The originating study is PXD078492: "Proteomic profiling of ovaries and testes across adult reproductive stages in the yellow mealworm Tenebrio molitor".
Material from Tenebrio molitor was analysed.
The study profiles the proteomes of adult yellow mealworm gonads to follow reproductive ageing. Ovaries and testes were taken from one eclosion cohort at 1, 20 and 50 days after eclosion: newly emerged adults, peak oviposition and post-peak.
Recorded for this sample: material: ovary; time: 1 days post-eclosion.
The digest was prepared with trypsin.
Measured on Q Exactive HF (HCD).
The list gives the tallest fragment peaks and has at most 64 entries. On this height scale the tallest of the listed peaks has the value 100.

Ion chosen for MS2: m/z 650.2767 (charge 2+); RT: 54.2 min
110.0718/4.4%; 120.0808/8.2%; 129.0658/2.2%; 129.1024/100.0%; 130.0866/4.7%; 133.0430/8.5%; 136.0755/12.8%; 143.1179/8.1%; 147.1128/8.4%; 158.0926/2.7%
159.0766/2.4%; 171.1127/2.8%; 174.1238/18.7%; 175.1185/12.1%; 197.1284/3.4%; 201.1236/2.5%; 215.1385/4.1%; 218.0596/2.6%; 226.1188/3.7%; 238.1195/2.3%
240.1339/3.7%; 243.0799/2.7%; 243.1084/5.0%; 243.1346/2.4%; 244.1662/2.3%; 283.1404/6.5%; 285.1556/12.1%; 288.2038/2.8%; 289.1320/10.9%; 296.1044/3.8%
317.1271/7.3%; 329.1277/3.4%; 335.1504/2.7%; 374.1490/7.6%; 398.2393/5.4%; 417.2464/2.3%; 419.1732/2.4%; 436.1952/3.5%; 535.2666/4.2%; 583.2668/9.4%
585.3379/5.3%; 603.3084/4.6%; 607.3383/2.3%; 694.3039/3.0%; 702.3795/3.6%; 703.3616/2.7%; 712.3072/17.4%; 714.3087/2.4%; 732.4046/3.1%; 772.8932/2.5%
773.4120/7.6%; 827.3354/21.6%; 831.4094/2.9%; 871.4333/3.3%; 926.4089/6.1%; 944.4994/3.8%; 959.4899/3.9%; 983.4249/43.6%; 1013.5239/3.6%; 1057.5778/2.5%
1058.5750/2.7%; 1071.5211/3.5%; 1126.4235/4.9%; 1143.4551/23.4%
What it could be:
1) (+57.02)-VC(+57.02)GVDEFTC(+57.02)R, 85%
2) something unlisted, 15%
Modifications: carbamidomethylation on the N-terminus, carbamidomethylation on C2 and carbamidomethylation on C9 | Protein: PH domain-containing protein (GEV33_004640, A0A8J6HR49) | Protein positions: 68-77 | Organism: Tenebrio molitor | Residues whose order the peaks leave open: none
Explained peaks:
mz,ion
120.0808,imm F
129.1024,a1
133.0430,imm C(cam)
158.0926,y1-NH3
175.1185,y1
218.0596,internal-C(+57.02)G
289.1320,a2
317.1271,b2
335.1504,y2
374.1490,b3
419.1732,y3-NH3
436.1952,y3
583.2668,y4
694.3039,y5-H2O
712.3072,y5
827.3354,y6
926.4089,y7
983.4249,y8
1126.4235,y9-NH3
1143.4551,y9